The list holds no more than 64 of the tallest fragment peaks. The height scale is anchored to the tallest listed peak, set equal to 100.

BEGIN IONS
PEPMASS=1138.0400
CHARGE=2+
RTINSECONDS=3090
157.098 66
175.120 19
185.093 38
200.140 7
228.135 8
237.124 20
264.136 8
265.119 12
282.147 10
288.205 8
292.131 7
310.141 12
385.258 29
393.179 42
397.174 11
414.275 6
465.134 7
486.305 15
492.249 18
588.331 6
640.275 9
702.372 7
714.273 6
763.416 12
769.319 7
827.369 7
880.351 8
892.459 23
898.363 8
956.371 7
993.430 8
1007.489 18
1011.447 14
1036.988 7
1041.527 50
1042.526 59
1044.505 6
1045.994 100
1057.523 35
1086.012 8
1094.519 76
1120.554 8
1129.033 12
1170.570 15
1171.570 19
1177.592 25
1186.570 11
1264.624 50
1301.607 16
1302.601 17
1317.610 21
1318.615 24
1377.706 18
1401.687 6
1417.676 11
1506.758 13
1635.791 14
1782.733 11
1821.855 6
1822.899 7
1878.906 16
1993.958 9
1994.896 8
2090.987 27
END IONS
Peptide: SPPN(+0.98)GWEEISGLDENYTPIR
ID confidence: 0.99
Mods: deamidation on N4
Molecular formula: C100H147N25O36
Error: +9.4 ppm
Matched intensity: 61%
Observed mass: 2274.065 Da
Ion assignments:
a2 157.098
y1 175.120
b2 185.093
int. YT-CO 237.124
b3-H2O 264.136
int. YT 265.119
b3 282.147
y2 288.205
int. PPN(+0.98) 310.141
y3 385.258
b4 397.174
y4 486.305
b6 640.275
int. PN(+0.98)GWEE 714.273
y6 763.416
b7 769.319
b8-H2O 880.351
y7 892.459
b8 898.363
b9-H2O 993.430
y8 1007.489
b9 1011.447
y18-H2O++ 1036.988
y18++ 1045.994
y19-NH3++ 1086.012
y19++ 1094.519
precursor-H2O++ 1129.033
y10 1177.592
y11 1264.624
y12 1377.706
y13 1506.758
y14 1635.791
y16 1878.906
y18 2090.987

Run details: Source organism: Homo sapiens. Ions fragmented via HCD.